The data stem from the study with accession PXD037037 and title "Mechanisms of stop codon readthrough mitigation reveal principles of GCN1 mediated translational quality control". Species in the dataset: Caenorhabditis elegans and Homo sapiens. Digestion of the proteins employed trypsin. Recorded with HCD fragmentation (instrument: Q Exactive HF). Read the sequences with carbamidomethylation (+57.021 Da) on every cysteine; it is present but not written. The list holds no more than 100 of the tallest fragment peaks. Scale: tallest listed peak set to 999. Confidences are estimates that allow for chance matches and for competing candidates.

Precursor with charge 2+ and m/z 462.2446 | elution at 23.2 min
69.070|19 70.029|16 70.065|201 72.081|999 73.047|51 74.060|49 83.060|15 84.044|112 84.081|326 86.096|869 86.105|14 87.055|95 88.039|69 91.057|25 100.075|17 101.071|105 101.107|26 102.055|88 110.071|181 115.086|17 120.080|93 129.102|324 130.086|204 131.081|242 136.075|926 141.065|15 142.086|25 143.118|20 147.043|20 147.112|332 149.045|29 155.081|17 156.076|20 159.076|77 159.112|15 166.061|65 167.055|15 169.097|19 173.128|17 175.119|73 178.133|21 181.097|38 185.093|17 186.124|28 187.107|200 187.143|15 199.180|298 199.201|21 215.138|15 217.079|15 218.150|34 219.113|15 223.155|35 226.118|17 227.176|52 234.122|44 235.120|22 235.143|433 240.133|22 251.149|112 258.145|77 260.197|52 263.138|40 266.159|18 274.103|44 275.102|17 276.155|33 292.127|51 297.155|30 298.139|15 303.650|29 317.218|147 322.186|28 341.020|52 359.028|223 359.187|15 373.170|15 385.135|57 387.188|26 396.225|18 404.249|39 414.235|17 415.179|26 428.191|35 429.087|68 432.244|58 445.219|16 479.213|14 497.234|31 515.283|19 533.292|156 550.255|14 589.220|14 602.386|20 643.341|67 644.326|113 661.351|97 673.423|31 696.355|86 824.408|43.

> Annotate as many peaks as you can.
- y1, 147.11
- y2, 260.20
- y3, 317.22
- y4, 432.24
- y5, 533.29
- y6, 661.35
- y7, 824.41
- b2, 263.14
- y1-18, 129.10
- y1-17, 130.09
- y4-18, 414.24
- y5-18, 515.28
- y5-18^2, 258.15
- y6-18, 643.34
- y6-17, 644.33
- a2, 235.14
- int. TD, 217.08
- int. TDG, 274.10
- int. YQ, 292.13
- int. TDGL, 387.19
- imm V, 72.08
- imm T, 74.06
- imm Q-17, 84.04
- imm K-17, 84.08
- imm L/I, 86.10
- imm D, 88.04
- imm Q, 101.07
- imm K, 101.11
- imm Y, 136.08

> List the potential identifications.
VYQTDGLK
Confidence: firm